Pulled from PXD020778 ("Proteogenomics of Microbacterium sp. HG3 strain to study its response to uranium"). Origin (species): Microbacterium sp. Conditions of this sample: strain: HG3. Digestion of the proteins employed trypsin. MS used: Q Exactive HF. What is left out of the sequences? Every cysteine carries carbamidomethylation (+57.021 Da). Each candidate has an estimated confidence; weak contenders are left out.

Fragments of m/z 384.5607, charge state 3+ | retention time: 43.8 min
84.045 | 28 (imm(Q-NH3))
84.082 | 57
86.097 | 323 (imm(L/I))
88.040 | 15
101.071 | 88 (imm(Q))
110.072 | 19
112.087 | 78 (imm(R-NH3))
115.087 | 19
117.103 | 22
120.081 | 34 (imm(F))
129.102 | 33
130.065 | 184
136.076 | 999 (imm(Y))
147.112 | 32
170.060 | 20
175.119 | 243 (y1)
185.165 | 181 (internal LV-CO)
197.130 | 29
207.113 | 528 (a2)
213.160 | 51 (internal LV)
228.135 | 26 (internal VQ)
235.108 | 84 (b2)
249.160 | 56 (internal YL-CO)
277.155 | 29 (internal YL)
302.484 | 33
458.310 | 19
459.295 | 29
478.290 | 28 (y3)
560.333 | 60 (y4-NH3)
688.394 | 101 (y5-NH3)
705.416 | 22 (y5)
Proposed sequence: AYLVQVFRR
Probability: 98%
Close rivals: n/a
Modifications: none
Elemental formula: C54H86N16O12
Calculated monoisotopic mass: 1150.6611 Da
Error: -0.7 ppm
Matched intensity: 85%
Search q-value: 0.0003
Neutral mass: 1150.660 Da
Residues whose order the peaks leave open: A1-Y2, L3-V4, Q5-V6, F7-R8